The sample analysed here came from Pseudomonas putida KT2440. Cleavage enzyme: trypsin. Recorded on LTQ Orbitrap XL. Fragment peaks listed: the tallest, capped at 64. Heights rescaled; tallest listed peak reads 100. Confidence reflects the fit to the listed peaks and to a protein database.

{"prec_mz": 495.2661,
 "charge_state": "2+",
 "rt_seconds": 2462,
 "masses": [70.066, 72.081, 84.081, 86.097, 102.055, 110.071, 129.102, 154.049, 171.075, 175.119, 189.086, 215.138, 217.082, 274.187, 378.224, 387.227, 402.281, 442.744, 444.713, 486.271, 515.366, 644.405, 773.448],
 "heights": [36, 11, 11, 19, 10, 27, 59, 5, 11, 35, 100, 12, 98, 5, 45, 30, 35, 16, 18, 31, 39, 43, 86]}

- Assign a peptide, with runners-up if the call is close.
  SEEEIKVR - near certain

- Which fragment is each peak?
  y1 = 175.119 | y2 = 274.187 | y3 = 402.281 | y4 = 515.366 | y5 = 644.405 | y6 = 773.448 | y6(2+) = 387.227 | b2 = 217.082 | y6-H2O(2+) = 378.224 | y7-H2O(2+) = 442.744 | a2 = 189.086 | imm. V = 72.081 | imm. K-NH3 = 84.081 | imm. L/I = 86.097 | imm. E = 102.055

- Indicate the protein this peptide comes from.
  Glutamine synthetase (glnA, Q88CY3), residues 447 to 454.

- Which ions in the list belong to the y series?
  y1, y2, y3, y4, y5 and y6.

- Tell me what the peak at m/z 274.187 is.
  For m/z 274.187, the assignment is y2: the last 2 residues (VR), charge 1+.

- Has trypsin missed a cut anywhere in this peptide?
  1, C-terminal to K6.